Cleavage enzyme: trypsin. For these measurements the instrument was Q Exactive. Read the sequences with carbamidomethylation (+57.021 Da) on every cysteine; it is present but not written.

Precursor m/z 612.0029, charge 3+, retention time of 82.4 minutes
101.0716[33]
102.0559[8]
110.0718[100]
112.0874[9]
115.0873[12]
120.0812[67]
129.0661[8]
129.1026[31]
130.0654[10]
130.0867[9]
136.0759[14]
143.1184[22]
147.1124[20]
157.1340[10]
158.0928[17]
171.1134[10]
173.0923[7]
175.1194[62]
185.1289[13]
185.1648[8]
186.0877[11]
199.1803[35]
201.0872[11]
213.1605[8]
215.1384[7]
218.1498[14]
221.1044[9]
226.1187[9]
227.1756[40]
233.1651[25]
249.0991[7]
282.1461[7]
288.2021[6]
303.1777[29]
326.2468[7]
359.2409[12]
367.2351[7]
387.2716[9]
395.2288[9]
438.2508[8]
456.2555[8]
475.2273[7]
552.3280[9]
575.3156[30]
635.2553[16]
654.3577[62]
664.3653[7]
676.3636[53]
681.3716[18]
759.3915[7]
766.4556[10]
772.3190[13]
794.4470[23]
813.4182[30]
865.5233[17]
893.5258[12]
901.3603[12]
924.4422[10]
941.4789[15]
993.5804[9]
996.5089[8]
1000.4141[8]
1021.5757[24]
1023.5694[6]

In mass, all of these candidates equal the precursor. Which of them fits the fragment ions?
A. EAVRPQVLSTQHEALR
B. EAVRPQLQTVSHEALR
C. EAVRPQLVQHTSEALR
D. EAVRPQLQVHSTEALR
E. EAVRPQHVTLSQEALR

Pick C, EAVRPQLVQHTSEALR. Matched fragment ions of the b and y series: 8 for A, 8 for B, 13 for C, 10 for D and 6 for E.

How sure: 99%
Peaks accounted for: imm(Q) = 101.0716, a1 = 102.0559, imm(H) = 110.0718, imm(R-NH3) = 112.0874, internal-AV-CO = 143.1184, internal-AL-CO = 157.1340, y1-NH3 = 158.0928, internal-AV = 171.1134, a2 = 173.0923, y1 = 175.1194, internal-AL = 185.1289, internal-LV-CO = 185.1648, b2 = 201.0872, internal-LV = 213.1605, internal-PQ = 226.1187, b3-H2O = 282.1461, y2 = 288.2021, y3 = 359.2409, b4-H2O = 438.2508, b4 = 456.2555, y5 = 575.3156, y6 = 676.3636, b6 = 681.3716, a7 = 766.4556, b7 = 794.4470, y7 = 813.4182, a8 = 865.5233, b8 = 893.5258, y8-NH3 = 924.4422, y8 = 941.4789, a9 = 993.5804, b9 = 1021.5757